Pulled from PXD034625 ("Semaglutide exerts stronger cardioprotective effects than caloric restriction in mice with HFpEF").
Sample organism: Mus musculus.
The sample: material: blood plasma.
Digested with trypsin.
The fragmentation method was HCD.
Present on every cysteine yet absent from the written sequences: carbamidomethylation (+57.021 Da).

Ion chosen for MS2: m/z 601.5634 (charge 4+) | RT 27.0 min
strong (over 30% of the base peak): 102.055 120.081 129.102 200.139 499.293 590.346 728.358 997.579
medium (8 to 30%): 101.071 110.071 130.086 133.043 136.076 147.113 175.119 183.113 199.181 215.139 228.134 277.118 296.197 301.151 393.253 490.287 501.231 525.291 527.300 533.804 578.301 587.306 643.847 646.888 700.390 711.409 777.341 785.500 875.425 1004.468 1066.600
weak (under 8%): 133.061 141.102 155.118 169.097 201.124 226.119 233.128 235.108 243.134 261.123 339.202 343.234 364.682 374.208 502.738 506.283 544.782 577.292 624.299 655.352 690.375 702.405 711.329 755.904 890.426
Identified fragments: nothing assigned
Best match: no reliable match
Observed mass: 2402.224 Da